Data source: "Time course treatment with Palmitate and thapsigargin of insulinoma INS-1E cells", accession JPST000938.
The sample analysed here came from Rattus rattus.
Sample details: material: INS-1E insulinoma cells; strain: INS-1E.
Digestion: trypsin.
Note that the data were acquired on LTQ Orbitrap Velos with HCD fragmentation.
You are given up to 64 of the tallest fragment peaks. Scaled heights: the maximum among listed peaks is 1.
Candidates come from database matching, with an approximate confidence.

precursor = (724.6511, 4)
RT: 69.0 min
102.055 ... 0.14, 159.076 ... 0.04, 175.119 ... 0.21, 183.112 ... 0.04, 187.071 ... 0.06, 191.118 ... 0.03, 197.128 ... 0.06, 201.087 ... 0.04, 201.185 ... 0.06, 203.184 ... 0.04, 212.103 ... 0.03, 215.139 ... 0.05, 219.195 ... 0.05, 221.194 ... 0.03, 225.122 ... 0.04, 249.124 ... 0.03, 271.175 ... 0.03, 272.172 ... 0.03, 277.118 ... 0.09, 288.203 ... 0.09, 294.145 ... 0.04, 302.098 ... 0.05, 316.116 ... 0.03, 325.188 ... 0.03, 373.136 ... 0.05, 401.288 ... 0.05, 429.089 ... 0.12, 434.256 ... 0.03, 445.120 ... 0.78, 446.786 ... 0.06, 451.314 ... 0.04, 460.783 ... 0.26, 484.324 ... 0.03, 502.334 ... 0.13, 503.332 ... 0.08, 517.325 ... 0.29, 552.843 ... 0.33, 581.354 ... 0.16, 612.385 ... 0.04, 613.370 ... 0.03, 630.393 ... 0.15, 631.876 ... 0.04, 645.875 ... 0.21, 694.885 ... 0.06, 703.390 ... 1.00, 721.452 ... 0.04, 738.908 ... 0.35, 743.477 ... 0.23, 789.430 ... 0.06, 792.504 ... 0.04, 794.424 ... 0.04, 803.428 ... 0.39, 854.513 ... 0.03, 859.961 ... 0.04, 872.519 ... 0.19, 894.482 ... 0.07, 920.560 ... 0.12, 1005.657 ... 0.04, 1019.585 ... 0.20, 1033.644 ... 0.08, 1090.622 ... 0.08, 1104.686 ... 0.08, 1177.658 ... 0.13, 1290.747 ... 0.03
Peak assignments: 175.119 (y1 +R); 288.203 (y2 +L); 401.288 (y3 +I); 502.334 (y4 +T); 630.393 (y5 +Q); 743.477 (y6 +L); 872.519 (y7 +E); 1019.585 (y8 +F); 1090.622 (y9 +A); 1177.658 (y10 +S); 792.504 (b4); 920.560 (b5 +Q); 460.783 (b5++); 1033.644 (b6 +L); 517.325 (b6++); 1104.686 (b7 +A); 552.843 (b7++); 581.354 (b8++ +G); 1290.747 (b9 +E); 645.875 (b9++); 703.390 (b10++ +D); 738.908 (b11++ +A); 803.428 (b12++ +E); 271.175 (y2-NH3); 484.324 (y4-H2O); 612.385 (y5-H2O); 613.370 (y5-NH3); 854.513 (y7-H2O); 694.885 (b10-NH3++); 794.424 (b12-H2O++); 894.482 (b14-H2O++); 1005.657 (a6); 159.076 (internal SA); 187.071 (internal GE); 197.128 (internal TI-H2O); 201.087 (internal AE); 215.139 (internal TI); 249.124 (internal FE-CO); 277.118 (internal FE); 302.098 (internal GED); 316.116 (internal EDA); 373.136 (internal AGED); 102.055 (Imm-E); 503.332 (y4 isotope)
First choice: (+304.21)-RLFAQLAGEDAEISAFELQTILR
Reliability: 0.99
Runners-up: none
Precursor error: -1.9 ppm | Matched intensity: 78% | Bond coverage: 19 of 22